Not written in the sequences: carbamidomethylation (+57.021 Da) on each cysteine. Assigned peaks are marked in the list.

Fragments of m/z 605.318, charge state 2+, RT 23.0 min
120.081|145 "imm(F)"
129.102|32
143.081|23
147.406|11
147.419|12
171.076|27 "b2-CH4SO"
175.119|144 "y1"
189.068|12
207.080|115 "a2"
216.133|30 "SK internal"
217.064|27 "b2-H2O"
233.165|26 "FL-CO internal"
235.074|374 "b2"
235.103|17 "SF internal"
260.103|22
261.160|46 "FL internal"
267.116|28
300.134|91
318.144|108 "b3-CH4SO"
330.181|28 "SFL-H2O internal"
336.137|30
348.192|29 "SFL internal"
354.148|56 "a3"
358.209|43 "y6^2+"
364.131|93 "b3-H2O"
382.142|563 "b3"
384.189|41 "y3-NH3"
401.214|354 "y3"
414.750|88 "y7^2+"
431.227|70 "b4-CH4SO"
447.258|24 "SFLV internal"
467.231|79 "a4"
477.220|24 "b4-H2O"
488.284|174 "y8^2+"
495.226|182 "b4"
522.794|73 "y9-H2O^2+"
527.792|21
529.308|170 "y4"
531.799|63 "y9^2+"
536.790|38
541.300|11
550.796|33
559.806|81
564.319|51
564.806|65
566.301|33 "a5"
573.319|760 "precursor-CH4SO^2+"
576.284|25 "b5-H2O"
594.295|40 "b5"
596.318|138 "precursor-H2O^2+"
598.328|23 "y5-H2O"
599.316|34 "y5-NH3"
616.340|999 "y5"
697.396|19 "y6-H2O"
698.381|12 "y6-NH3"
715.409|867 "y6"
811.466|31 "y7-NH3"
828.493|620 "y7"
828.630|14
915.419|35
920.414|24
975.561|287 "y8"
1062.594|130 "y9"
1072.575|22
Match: M[+15.9949]SFLVSKPER [very high, 99%]
Chemical formula: C53H88N14O16S | Theoretical neutral mass: 1208.6223 Da | Explained intensity: 92% | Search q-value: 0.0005 | Measured neutral mass: 1208.621 Da | Order taken from the database: P8-E9

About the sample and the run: Sample details: run type: standard; material: synthetic tryptic peptide pool. For these measurements the instrument was Orbitrap Fusion ETD and fragmentation was done by HCD. Sample: chemically synthesised peptides.